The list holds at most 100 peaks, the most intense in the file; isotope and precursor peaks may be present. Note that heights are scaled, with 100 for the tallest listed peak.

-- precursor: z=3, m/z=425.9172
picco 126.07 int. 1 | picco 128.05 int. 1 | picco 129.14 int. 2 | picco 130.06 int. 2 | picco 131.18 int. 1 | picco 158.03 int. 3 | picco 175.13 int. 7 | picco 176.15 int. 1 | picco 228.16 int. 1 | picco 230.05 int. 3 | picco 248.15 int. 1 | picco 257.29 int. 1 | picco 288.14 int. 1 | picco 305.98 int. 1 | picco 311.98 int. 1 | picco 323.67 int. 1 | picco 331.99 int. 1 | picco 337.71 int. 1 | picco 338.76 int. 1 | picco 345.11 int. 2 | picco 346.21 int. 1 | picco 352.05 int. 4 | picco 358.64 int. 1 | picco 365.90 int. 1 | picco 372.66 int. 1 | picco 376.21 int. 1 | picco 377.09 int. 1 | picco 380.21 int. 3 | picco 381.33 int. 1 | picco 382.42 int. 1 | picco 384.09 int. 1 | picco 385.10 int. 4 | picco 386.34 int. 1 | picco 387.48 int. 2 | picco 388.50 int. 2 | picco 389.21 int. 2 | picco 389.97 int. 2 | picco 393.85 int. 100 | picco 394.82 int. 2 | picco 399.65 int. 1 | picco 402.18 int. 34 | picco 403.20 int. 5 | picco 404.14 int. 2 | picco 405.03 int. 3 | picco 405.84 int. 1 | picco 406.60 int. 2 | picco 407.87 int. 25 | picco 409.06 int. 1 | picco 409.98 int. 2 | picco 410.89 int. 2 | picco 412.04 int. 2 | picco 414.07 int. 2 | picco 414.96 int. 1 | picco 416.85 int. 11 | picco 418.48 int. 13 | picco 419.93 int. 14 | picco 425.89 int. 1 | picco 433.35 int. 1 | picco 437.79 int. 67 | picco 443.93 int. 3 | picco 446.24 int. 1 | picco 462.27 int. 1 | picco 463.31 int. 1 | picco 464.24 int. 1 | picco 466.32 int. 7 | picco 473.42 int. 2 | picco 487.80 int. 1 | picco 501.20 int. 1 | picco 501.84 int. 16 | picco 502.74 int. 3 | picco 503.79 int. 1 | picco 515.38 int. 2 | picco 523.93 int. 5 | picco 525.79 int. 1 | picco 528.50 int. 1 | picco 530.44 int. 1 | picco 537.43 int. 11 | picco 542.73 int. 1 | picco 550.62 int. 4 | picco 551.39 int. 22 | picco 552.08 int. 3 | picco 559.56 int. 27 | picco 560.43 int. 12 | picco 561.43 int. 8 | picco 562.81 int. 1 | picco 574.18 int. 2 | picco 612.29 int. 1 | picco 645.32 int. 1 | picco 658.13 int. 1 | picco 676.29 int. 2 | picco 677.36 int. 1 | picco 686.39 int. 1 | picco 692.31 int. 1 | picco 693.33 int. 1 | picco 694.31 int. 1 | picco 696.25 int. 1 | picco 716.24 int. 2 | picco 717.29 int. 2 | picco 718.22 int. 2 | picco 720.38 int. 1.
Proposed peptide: (tmt)-DK(tmt)GDAGVR
ID confidence: 99%
Chemical formula: C48[13C]8H96N14[15N]2O17 | Monoisotopic mass: 1274.7348 Da | Error: -4.0 ppm | Explained intensity: 35% | Source protein: D-beta-hydroxybutyrate dehydrogenase, mitochondrial (Bdh1, P29147) | Position in protein: 90-97 | Organism: Rattus norvegicus | Order taken from the database: K2-G3
Fragment assignments:
m/z 175.13: y1+
m/z 402.18: y4+
m/z 466.32: y7++
m/z 380.21: b3++
m/z 437.79: b4++
m/z 473.42: b5++
m/z 501.84: b6++
m/z 551.39: b7++
m/z 419.93: precursor-H2O+++
m/z 403.20: y4+ isotope

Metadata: Taxon: Rattus norvegicus. The sample: strain: Han Wistar (RjHan:WI); time: 12 weeks on diet; diet: CDAA and CSAA animals mixed in one TMT plex. The protease here was trypsin. Instrument: Orbitrap Fusion Lumos (fragmentation by CID). Low-resolution MS/MS; allow 0.5 m/z on fragment masses.